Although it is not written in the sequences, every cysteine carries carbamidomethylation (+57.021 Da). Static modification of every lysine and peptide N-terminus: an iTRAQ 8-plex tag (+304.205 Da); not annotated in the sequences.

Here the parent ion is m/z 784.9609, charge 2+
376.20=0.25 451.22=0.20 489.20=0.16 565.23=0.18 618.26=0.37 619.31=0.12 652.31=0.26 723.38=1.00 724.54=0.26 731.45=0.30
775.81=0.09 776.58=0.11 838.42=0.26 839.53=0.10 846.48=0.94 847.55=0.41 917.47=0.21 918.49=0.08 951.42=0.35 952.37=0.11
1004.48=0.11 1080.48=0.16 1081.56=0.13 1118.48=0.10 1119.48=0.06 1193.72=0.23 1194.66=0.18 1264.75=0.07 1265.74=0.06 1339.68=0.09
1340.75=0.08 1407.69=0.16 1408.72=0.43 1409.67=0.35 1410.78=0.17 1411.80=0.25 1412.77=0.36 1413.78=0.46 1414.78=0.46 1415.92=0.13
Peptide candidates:
- ALELDASNK (prob. 99%)
Modifications: only the fixed ones; Precursor error: +2.6 ppm; Explained intensity: 68%; Protein match: Heat shock protein STI1 (STI1, P15705); Neutral mass: 1567.907 Da
Explained peaks: 376.20 -> b1; 451.22 -> y1; 489.20 -> b2; 565.23 -> y2; 618.26 -> b3; 619.31 -> b3 iso1; 652.31 -> y3; 723.38 -> y4; 724.54 -> y4 iso1; 731.45 -> b4; 775.81 -> precursor-H2O 2+; 838.42 -> y5; 839.53 -> y5 iso1; 846.48 -> b5; 847.55 -> b5 iso1; 917.47 -> b6; 918.49 -> b6 iso1; 951.42 -> y6; 952.37 -> y6 iso1; 1004.48 -> b7; 1080.48 -> y7; 1081.56 -> y7 iso1; 1118.48 -> b8; 1119.48 -> b8 iso1; 1193.72 -> y8; 1194.66 -> y8 iso1

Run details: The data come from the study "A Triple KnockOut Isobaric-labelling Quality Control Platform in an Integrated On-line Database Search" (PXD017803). organism=Saccharomyces cerevisiae. Digestion: trypsin. The data were collected using CID fragmentation. The fragment scans are low resolution (about ±0.5 m/z).